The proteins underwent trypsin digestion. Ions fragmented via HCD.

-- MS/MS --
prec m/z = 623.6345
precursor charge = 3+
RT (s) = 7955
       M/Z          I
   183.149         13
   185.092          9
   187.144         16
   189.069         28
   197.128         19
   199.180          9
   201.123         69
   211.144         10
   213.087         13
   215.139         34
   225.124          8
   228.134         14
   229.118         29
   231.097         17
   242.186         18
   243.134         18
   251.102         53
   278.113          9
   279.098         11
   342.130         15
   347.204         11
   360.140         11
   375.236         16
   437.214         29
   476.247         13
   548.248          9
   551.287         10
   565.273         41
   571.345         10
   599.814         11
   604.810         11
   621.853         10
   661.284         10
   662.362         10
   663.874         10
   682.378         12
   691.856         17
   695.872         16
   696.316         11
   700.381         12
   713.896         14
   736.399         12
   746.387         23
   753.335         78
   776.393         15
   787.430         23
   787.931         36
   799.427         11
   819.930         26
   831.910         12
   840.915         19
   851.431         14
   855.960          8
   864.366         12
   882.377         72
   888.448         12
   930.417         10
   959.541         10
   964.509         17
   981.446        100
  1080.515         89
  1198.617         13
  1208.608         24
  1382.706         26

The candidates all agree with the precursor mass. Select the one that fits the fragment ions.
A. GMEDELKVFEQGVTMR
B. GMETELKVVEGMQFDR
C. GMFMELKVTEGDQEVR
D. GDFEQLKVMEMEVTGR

B.

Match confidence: 99%
Interpreted peaks: 189.069 [b2] | 201.123 [internal VE-CO] | 213.087 [internal ET-H2O] | 215.139 [internal EL-CO] | 225.124 [internal EL-H2O] | 229.118 [internal VE] | 231.097 [internal ET] | 242.186 [internal LK] | 243.134 [internal EL] | 342.130 [internal ETE-H2O] | 360.140 [internal ETE] | 437.214 [y3] | 548.248 [y4-NH3] | 565.273 [y4] | 604.810 [y10++] | 661.284 [b6] | 696.316 [y5] | 753.335 [y6] | 776.393 [y13++] | 831.910 [y14-H2O++] | 840.915 [y14++] | 864.366 [y7-H2O] | 882.377 [y7] | 888.448 [b8] | 981.446 [y8] | 1080.515 [y9] | 1208.608 [y10]
Probable co-eluting peptide: DYVQNYLSKPSPHLDTLAFER/4 at m/z 624.07, with 279.098 [b2] | 736.399 [y6] | 851.431 [y7] | 964.509 [y8] | 1198.617 [y10] | 1382.706 [y12]